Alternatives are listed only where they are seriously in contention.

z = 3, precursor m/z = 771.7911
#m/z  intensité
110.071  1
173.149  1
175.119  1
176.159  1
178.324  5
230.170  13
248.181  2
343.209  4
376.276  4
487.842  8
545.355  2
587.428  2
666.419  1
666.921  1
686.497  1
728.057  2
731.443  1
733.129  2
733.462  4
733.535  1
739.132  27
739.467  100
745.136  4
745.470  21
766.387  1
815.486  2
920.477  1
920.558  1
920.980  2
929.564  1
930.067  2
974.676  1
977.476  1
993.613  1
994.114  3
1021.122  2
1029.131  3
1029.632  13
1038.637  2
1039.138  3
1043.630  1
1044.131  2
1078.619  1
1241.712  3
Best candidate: (tmt)-K(tmt)VS(ph)EIEDQLK(tmt)K(tmt)
Assignment confidence: 99%
Precursor error: -0.6 ppm
Matched intensity: 25%
Bonds covered: 7 of 10
From protein: Golgb1 protein (Golgb1, B2RWW2)
Neutral mass: 2312.351 Da
Order not fixed by the main ion series: S3-E4, I5-E6, Q8-L9
Assigned peaks: 230.170 is tag ion; 376.276 is y1; 487.842 is y4 2+; 545.355 is y5 2+; 587.428 is b1; 666.419 is y7 2+; 666.921 is y7 2+ isotope; 686.497 is b2; 733.535 is y2; 739.132 is prec-H3PO4 3+; 920.558 is b10-H3PO4 2+; 974.676 is y4; 1241.712 is b7-H3PO4

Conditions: Sample from Mus musculus. The sample: strain: C57BL/6J; material: quadriceps muscle; extract: TiO2 phosphopeptide enrichment (acetyl-lysine flow-through); sex: male; mixed groups: young, aged, aged + Corylin, pooled reference. Protein cleavage by trypsin. Tandem mass spectra were obtained on Orbitrap Fusion Lumos.